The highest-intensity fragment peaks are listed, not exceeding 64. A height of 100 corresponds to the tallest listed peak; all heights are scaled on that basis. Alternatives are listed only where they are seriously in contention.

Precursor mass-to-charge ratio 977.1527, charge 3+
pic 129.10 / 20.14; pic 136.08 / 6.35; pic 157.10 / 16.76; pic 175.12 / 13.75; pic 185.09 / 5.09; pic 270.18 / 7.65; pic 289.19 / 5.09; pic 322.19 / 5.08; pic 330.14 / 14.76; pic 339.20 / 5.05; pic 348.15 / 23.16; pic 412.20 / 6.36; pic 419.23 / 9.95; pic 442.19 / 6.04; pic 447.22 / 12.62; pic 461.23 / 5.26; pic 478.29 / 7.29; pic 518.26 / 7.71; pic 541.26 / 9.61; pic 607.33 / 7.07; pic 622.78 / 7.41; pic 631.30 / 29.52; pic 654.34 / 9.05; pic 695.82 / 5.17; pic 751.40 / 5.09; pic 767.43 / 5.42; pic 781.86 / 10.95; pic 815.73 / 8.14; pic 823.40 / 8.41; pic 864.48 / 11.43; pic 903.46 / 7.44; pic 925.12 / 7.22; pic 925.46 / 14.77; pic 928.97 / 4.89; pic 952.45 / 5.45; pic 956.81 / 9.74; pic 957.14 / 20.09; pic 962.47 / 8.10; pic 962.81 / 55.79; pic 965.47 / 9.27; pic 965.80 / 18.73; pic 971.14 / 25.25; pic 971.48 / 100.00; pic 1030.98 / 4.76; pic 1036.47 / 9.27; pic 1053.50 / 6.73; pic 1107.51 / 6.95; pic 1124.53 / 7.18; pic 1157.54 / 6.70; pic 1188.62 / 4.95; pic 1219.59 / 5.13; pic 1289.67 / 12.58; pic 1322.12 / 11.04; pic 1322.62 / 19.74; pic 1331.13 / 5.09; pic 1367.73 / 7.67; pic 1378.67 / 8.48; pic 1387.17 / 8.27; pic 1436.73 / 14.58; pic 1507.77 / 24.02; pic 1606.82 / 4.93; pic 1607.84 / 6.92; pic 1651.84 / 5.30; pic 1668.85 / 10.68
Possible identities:
1. [+43.0058]-IISEINRLQQEATEHATESEERFR - near certain, 99%
Modifications: carbamylation on the N-terminus; Precursor error: +1.3 ppm; Explained intensity: 55%; Cleavages seen: 14 of 23; Protein match: EMILIN-1 (EMILIN1, Q9Y6C2); Position in protein: 685-708; Organism: Homo sapiens; Order not fixed by the main ion series: S3-R7, L8-E11, A12-T13, S19-E20
Peak labels:
m/z 129.10: a1
m/z 157.10: b1
m/z 175.12: y1
m/z 270.18: b2
m/z 322.19: y2
m/z 339.20: b3-H2O
m/z 412.20: y6^2+
m/z 478.29: y3
m/z 607.33: y4
m/z 622.78: y10-NH3^2+
m/z 631.30: y10^2+
m/z 695.82: y11^2+
m/z 781.86: y13^2+
m/z 823.40: y6
m/z 903.46: b15^2+
m/z 925.12: y23^3+
m/z 925.46: y23^3+ isotope
m/z 952.45: y7
m/z 971.14: precursor-H2O^3+
m/z 971.48: precursor-NH3^3+
m/z 1030.98: y17^2+
m/z 1036.47: y8-NH3
m/z 1053.50: y8
m/z 1107.51: y9-NH3
m/z 1124.53: y9
m/z 1157.54: y19-NH3^2+
m/z 1322.12: y22-NH3^2+
m/z 1322.62: y22-NH3^2+ isotope
m/z 1367.73: b11
m/z 1378.67: y23-NH3^2+
m/z 1387.17: y23^2+
m/z 1651.84: b14-NH3
m/z 1668.85: b14

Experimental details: The sample analysed here came from Homo sapiens. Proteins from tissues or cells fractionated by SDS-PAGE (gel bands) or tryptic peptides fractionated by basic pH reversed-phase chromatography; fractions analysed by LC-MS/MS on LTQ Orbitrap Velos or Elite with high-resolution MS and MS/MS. Recorded for this sample: clinical group: histologically normal; time: fetal; material: testis; extract: basic reversed-phase peptide fractionation; method: basic reversed-phase fractionation, LTQ Orbitrap Elite; fraction: 08. Digestion protease: trypsin. Fragmentation by HCD.